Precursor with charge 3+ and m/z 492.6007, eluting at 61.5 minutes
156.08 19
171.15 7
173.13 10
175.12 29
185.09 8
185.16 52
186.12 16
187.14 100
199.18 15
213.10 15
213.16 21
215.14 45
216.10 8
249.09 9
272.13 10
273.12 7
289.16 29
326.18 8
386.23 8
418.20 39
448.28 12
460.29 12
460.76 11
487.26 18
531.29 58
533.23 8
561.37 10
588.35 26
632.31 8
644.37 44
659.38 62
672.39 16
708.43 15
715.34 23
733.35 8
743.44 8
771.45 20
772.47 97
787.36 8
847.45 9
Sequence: MDK(cam)TVTVLIENR
Posterior probability: 60%
Other possibilities: (cam)-MDKTVTVLIENR 10%
The doubt is over which residue is modified.
Observed mass: 1474.780 Da
Assignments for the first candidate:
175.12: y1
289.16: y2
418.20: y3
531.29: y4
644.37: y5
743.44: y6
632.31: b5
733.35: b6
272.13: y2-17
715.34: b6-18

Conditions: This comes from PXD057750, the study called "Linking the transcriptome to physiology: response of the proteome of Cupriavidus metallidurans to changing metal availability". Sampled organism(s): Cupriavidus metallidurans CH34. Protein digestion was performed with trypsin. The measurements used Orbitrap Exploris 480 as the mass spectrometer and HCD for fragmentation.